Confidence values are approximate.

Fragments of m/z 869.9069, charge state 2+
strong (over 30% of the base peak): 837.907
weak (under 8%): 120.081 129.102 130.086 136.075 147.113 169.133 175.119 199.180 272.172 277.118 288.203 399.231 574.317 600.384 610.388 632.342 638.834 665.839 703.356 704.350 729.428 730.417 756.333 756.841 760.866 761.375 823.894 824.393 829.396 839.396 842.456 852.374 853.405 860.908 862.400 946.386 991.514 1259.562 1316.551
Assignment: AM(+15.99)DEERFDEAIQLR
Conf.: 0.99
Modified residues: oxidation on M2
Chemical formula: C72H115N21O27S
Theoretical neutral mass: 1737.7992 Da
Precursor error: +0.0 ppm
Explained intensity: 70%
Protein's organism: Mus musculus
Measured neutral mass: 1737.799 Da
Stretches of unproven order: A1-M2, F7-D8, A10-Q12
Marked peaks:
y1	175.119
y2	288.203
y5	600.384
y6	729.428
y8	991.514
y9^2	574.317
y10^2	638.834
y11^2	703.356
y12^2	760.866
y3-NH3	399.231
b8-CH4SO	946.386
prec-CH4SO^2	837.907
prec-H2O^2	860.908
Imm-F	120.081

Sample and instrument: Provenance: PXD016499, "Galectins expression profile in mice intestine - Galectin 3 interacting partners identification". Sample species: Mus musculus. The study asks whether glycolipid- and galectin-driven (GL-Lect) endocytosis operates in mouse intestinal enterocytes. Galectins in jejunum enterocyte lysates were enriched with lactose beads and identified by MS. His-tagged galectin-3 bound to jejunum (versus PBS alone) was pulled down with Ni-NTA to identify its binding partners. Experimental condition: strain: C57BL/6; material: jejunum enterocytes. Digested with trypsin. Ion dissociation was performed by HCD.